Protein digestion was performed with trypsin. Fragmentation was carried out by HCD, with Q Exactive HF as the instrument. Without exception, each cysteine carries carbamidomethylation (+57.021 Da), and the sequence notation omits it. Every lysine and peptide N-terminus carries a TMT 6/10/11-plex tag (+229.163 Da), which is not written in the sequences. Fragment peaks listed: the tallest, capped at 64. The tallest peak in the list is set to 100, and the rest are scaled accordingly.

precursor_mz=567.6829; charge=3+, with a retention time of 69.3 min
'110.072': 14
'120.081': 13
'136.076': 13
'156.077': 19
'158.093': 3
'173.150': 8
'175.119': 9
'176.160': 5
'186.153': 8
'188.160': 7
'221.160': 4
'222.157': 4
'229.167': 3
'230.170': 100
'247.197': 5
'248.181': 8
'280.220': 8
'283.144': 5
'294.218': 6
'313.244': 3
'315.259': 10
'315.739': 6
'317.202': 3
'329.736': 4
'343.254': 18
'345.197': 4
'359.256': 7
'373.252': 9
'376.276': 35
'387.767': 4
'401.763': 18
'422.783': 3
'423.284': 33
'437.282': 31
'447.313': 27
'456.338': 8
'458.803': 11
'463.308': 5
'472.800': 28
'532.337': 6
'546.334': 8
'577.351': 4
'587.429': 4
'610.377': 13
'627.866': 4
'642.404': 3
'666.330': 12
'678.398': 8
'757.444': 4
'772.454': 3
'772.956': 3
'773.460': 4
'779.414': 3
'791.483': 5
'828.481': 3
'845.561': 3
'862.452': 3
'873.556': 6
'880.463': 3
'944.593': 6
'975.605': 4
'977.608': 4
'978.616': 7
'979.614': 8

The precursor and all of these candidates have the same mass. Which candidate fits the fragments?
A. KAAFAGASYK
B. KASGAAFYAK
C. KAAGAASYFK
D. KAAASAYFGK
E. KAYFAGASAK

B, i.e. KASGAAFYAK. b and y ions matched: 4 for A, 16 for B, 4 for C, 4 for D and 6 for E.

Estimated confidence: 99%
Explained peaks:
* 120.081 = imm. F
* 136.076 = imm. Y
* 230.170 = intact tag
* 294.218 = b1^2+
* 329.736 = b2^2+
* 373.252 = b3^2+
* 376.276 = y1
* 401.763 = b4^2+
* 437.282 = b5^2+
* 447.313 = y2
* 472.800 = b6^2+
* 546.334 = b7^2+
* 587.429 = b1
* 610.377 = y3
* 627.866 = b8^2+
* 757.444 = y4
* 828.481 = y5
* 845.561 = a5
* 873.556 = b5
* 944.593 = b6